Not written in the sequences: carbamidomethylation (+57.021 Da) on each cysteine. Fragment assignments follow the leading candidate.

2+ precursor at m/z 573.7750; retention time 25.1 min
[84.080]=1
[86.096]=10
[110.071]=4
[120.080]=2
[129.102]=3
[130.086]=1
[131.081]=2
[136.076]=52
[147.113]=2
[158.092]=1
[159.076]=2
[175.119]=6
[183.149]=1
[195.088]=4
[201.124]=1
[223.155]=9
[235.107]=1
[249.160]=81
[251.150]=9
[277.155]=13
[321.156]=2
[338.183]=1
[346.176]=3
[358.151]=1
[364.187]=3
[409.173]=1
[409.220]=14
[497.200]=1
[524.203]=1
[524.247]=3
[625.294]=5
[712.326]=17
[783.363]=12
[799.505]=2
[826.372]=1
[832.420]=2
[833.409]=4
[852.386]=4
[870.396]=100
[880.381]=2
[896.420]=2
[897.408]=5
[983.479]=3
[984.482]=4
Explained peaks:
870.396  y(8)
249.160  a(2)
136.076  imm Y
712.326  y(6)
409.220  y(3)
277.155  b(2)
783.363  y(7)
86.096  imm L/I
175.119  y(1)
625.294  y(5)
852.386  y(8)-H2O
983.479  y(9)
524.247  y(4)
346.176  b(3)-H2O
364.187  b(3)
321.156  y(2)-NH3
131.081  internal SA-CO
159.076  internal SA
201.124  internal IS
338.183  y(2)
158.092  y(1)-NH3
235.107  internal AY
Possible sequences: {"YISASTDAYR": "99%"}
Formula: C50H75N13O18 | Precursor error: +0.1 ppm | Explained intensity: 84% | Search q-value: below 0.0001 | Measured neutral mass: 1145.535 Da | Order taken from the database: none

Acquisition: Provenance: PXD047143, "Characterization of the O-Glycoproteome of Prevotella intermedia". Sample origin: Prevotella intermedia ATCC 25611 = DSM 20706. Recorded for this sample: strain: ATCC 25611. Digest: trypsin. Spectra from Orbitrap Fusion Lumos.